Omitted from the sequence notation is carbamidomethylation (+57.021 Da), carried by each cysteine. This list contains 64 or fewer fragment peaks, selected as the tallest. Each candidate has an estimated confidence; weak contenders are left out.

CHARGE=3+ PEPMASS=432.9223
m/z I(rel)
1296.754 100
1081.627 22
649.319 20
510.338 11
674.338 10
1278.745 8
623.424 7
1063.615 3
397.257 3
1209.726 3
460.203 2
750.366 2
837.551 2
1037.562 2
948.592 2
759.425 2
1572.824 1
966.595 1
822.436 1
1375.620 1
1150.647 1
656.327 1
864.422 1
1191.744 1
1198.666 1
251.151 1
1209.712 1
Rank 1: SKDEK(+86.04)ILHIK
ID confidence: probable, 90%
Molecular formula: C58H101N15O18; Calculated monoisotopic mass: 1295.7449 Da; Mass error: +0.1 ppm; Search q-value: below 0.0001; Observed mass: 1295.745 Da; Residues the ladder does not order: none
Marked peaks:
  397.257 y3
  510.338 y4
  623.424 y5
  837.551 y6
  966.595 y7
  1081.627 y8
  1209.726 y9
  460.203 b4
  674.338 b5
  1037.562 b8
  1150.647 b9
  948.592 y7-H2O
  1063.615 y8-H2O
  656.327 b5-H2O
  1296.754 precursor

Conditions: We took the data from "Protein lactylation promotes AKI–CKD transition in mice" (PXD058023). Sample source (organism): Mus musculus. Sample details: material: kidney. The proteins had been digested by trypsin. Which instrument? timsTOF Pro. These are deconvoluted peaks, so an ion of higher charge, the precursor included, can appear at its 1+ m/z.